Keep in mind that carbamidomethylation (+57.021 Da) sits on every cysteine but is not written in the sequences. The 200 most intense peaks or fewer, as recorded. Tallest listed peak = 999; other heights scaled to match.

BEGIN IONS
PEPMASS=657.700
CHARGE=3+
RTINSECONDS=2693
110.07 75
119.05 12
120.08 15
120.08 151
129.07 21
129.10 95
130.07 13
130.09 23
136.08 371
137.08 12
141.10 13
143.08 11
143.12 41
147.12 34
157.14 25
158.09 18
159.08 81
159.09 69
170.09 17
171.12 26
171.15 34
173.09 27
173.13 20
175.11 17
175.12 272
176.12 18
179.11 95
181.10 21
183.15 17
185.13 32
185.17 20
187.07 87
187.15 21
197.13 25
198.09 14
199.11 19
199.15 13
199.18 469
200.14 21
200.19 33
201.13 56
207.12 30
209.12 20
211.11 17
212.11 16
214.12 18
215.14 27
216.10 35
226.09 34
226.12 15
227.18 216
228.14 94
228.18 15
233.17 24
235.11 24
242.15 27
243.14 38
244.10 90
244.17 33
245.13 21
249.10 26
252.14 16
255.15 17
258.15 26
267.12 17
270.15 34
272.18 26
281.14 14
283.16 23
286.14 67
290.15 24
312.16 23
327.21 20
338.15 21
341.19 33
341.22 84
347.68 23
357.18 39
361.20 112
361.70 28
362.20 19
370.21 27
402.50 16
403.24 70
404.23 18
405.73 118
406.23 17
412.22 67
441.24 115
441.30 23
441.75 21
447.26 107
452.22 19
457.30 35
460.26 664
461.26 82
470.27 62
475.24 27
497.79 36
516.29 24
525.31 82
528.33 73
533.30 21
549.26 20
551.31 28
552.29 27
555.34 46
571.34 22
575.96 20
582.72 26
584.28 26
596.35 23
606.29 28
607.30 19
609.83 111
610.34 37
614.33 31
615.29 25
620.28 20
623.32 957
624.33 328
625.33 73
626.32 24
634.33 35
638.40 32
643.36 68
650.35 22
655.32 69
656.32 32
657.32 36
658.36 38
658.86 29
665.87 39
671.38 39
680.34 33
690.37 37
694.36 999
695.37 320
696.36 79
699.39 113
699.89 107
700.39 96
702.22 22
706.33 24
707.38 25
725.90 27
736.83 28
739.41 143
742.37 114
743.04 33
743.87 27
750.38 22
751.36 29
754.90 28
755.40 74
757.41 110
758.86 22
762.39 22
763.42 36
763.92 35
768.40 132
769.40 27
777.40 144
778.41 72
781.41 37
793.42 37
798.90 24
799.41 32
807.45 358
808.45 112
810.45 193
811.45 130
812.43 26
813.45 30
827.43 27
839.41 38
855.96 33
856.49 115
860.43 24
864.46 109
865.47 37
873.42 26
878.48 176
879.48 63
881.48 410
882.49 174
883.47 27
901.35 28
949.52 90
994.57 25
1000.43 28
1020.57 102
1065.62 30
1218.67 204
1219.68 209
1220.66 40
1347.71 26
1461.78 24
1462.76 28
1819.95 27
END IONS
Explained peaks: 175.12 -> y1 +R | 290.15 -> y2 +D | 403.24 -> y3 +L | 460.26 -> y4 +G | 623.32 -> y5 +Y | 312.16 -> y5^2 | 694.36 -> y6 +A | 347.68 -> y6^2 | 807.45 -> y7 +I | 404.23 -> y7^2 | 878.48 -> y8 +A | 949.52 -> y9 +A | 1020.57 -> y10 +A | 158.09 -> y1-17 | 185.17 -> a2 | 214.12 -> AAA internal | 286.14 -> GLD internal | 327.21 -> AAAI internal | 341.22 -> IIN internal | 357.18 -> INE internal | 470.27 -> IINE internal | 136.08 -> imm Y | 137.08 -> imm Y+i | 176.12 -> y1+i | 461.26 -> y4+i | 624.33 -> y5+i | 625.33 -> y5+2i | 695.37 -> y6+i | 808.45 -> y7+i | 879.48 -> y8+i
Sequence: VLPIINEATAAAIAYGLDR
Probability: 90%
Formula: C89H147N23O27
Monoisotopic mass: 1970.0837 Da
Matched intensity: 39%
Cleavages seen: 10 of 18
Source protein: Putative heat shock 70 kDa protein 7 (HSPA7, P48741)
Measured neutral mass: 1970.078 Da

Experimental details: Sample source (organism): Homo sapiens. Digestion of the proteins employed trypsin. Fragmentation by HCD.